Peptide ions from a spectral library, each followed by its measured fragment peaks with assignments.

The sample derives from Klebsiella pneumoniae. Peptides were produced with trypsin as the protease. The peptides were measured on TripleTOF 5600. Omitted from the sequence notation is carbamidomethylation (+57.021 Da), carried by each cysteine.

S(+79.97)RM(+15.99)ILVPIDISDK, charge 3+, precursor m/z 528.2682
110.0720 12
120.0814 28
123.0557 7
129.1027 32 y1-H2O
130.0654 7
130.0866 10 y1-NH3
131.0330 4
136.0621 100
136.0758 24
147.1127 12 y1
173.1297 5
183.1494 13
185.1647 14
201.1228 9
211.1439 7
229.6305 9
278.6191 9
326.1689 26 int. PID
349.1735 20 y3
394.2120 7 y7^2+
428.0381 12
462.2552 8 y4
486.2486 29 b4-H3PO4
487.2460 8
535.3350 8
546.2866 13
577.2840 14 y5
584.2265 32 b4
599.3333 30 b5-H3PO4
634.4086 9
670.4091 9
698.4067 9 b6-H3PO4
787.4149 31 y7
Probability: 0.99

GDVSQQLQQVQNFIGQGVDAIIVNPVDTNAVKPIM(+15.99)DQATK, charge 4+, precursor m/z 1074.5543
300.1556 30 int. DAI
311.1711 16 int. VNP
312.0495 15
312.1542 24 int. PVD
327.2025 17 int. IVN
330.0602 29
339.1665 15
342.1768 14 int. VQN
343.1627 25 int. GVDA
344.1581 22 int. SQQ
353.1801 14
359.1563 13 b4
370.2085 15 int. QQL
383.1570 14
413.2452 21
428.0366 32
447.2563 29 y4
456.2472 20
457.2441 14 int. SQQL
458.2389 14
487.2162 14 b5
508.0043 21
596.2988 15
598.2820 26 int. PVDTNA
600.2799 25
615.2697 20 b6
697.3524 14
710.3455 20 b7-H2O
711.3350 18 b7-NH3
728.3524 58 b7
811.3959 17
812.4229 14
839.4019 16 b8-NH3
840.4451 29
841.4338 13
855.4581 66 y8-CH4SO
856.4493 40
858.4420 16
872.4514 40 y16^2+
897.4668 15
919.4551 100 y8
929.4736 23 y17^2+
970.4829 16 y18-NH3^2+
979.0040 29 y18^2+
983.5674 22
984.4883 19 b9
1035.5551 36 y19^2+
1047.5485 32 y9
1066.5247 14 b10-NH3
1083.5437 27 b10
1092.0880 14 y20^2+
1146.6147 16 y10
1153.6331 16
1185.1270 16 y22^2+
1331.6740 14
1368.7393 16
1432.7471 23 y13
1547.7792 17 y14
1679.9030 21 b32-H2O^2+
1680.9053 27
1743.8977 36 y16
1793.9640 15 b34^2+
1857.8940 19
1858.9524 14 b35-NH3^2+
Probability: 0.99

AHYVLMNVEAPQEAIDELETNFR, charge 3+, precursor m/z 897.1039
187.0704 7
187.1443 33
198.1248 7 int. PQ-CO
201.1228 9 int. VE-CO
209.1031 28 b2
213.1604 8 int. VL
215.1393 14
226.1185 69 int. PQ
229.1190 29 int. VE
235.1445 7
244.0930 8
244.1670 9
278.1549 8
283.1412 7
294.1487 9
312.0486 38
322.1852 11 y2
327.1997 24
330.0598 76
330.1665 14
355.1603 62 int. PQE
368.1443 11
372.1644 46 b3
375.2046 32
391.2003 35
410.0261 27
426.1962 47 int. EAPQ
428.0354 87
471.2350 46 b4
508.0043 40
537.2801 14 y4
584.3179 33 b5
666.3216 51 y5
715.3564 36 b6
767.3616 10
779.4028 41 y6
829.4050 40 b7
831.4103 13
890.4478 27 y7-H2O
908.4412 37 y7
928.4685 40 b8
1023.4652 100 y8
1057.5107 30 b9
1128.5459 15 b10
1129.5667 12
1136.5537 34 y9
1207.6021 41 y10
1318.6324 13 y11-H2O
1319.6299 14 y11-NH3
1336.6396 34 y11
1561.7341 30 y13
Probability: 0.99

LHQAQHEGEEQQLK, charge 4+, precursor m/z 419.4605
129.0662 7
129.1022 33 y1-H2O
130.0500 4
130.0862 38 y1-NH3
147.1129 58 y1
149.0233 89
157.0129 5
166.0613 26
185.0815 5
196.1445 7
223.1553 20 a2
234.1234 34
239.1146 5
240.0977 21
249.0979 9
251.1497 100 b2
260.1967 31 y2
302.1458 5
344.1881 5
358.1823 17 b6^2+
370.2430 21 y3-H2O
371.2300 33 y3-NH3
379.2087 32 b3
388.2538 17 y3
394.6763 18
422.7050 20 b7^2+
433.6994 10
442.7042 8 b8-NH3^2+
445.1993 6
451.2175 37 b8^2+
459.1960 6
465.2191 11 int. HQAQ
482.2604 11
498.2195 6
499.2877 23 y4-NH3
501.7439 10
515.7388 8 b9^2+
577.2340 9
578.3114 9
580.2601 10 b10^2+
593.2946 9
610.3221 9
715.3651 7 b6
Probability: 0.99